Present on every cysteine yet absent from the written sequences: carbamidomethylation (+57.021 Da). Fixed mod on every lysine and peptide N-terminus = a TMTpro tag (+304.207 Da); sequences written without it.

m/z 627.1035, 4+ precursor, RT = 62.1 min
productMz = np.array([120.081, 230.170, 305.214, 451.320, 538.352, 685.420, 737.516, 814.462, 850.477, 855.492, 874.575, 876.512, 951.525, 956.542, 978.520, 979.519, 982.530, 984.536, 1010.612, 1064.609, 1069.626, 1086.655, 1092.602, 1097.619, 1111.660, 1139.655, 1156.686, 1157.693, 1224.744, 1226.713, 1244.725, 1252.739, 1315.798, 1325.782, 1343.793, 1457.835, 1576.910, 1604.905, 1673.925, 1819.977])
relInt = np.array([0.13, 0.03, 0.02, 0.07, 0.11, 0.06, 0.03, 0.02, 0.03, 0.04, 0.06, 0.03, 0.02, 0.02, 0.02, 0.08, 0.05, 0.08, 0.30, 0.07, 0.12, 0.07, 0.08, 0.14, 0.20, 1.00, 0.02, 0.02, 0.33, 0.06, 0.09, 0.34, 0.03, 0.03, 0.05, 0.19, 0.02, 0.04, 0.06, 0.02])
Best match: KHPDASVNFSEFSK (high)
Mods: only the fixed ones
Error: +0.2 ppm
Share of listed intensity explained: 33%
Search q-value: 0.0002
Residues whose order the peaks leave open: P3-D4
Fragment annotation: y1 = 451.320 | y2 = 538.352 | y3 = 685.420 | y4 = 814.462 | b1 = 737.516 | b2 = 874.575 | b4 = 1086.655 | b5 = 1157.693 | b6 = 1244.725 | b7 = 1343.793 | b8 = 1457.835 | b9 = 1604.905 | b12++ = 984.536 | b4-NH3 = 1069.626 | b6-H2O = 1226.713 | b7-H2O = 1325.782 | b10-H2O = 1673.925 | a7 = 1315.798 | a9 = 1576.910 | immonium F = 120.081 | intact tag = 305.214

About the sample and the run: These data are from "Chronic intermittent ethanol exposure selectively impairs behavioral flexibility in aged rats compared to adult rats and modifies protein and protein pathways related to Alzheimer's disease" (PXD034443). Sample: Rattus norvegicus. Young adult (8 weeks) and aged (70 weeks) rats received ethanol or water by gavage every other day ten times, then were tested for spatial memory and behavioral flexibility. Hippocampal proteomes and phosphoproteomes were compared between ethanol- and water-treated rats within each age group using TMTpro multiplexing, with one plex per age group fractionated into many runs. The sample: material: hippocampus; time: young adult (8 weeks old at start); tmt mix: ethanol gavage and water gavage rats; fraction: 8. Enzyme used for proteolysis: trypsin. Which instrument? Q Exactive HF.